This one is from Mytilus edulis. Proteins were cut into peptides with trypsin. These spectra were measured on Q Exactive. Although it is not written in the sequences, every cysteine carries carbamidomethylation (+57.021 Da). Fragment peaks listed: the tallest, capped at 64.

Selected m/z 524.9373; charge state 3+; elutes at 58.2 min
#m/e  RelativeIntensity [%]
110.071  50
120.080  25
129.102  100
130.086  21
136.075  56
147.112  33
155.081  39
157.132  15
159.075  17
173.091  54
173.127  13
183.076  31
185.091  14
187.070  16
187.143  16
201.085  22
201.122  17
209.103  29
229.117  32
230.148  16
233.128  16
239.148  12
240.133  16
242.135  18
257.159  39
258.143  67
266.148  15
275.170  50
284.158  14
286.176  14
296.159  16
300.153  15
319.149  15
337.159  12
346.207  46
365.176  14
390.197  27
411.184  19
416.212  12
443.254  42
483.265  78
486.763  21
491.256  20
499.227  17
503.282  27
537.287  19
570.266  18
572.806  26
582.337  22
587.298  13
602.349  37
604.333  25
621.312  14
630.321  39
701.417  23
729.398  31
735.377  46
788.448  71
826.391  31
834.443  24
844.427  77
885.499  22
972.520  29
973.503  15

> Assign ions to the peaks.
mz,ion
110.071,immonium H
120.080,immonium F
129.102,y1-18
130.086,y1-17
147.112,y1
159.075,DA-28 internal
173.091,a2
183.076,b2-18
187.070,DA internal
201.085,b2
201.122,LD-28 internal
209.103,HA internal
229.117,LD internal
230.148,TK internal
242.135,y4^2
257.159,y2-18
258.143,y2-17
275.170,y2
286.176,a3
296.159,b3-18
300.153,ALD internal
337.159,HAQ internal
346.207,y3
411.184,b4-18
416.212,DATK internal
483.265,y4
486.763,y8^2
499.227,DFVH internal
537.287,y9^2
572.806,y10^2
582.337,y5
621.312,y11-18^2
630.321,y11^2
729.398,y6
826.391,b8-18
844.427,y7
972.520,y8

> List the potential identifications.
EALDATKDFVHAQK [very strong, 99%]
Another precursor seems to contribute: YPSVVIDQK [z=2] - y3 390.197, y4 503.282, y5 602.349, y6 701.417, y7 788.448, y8 885.499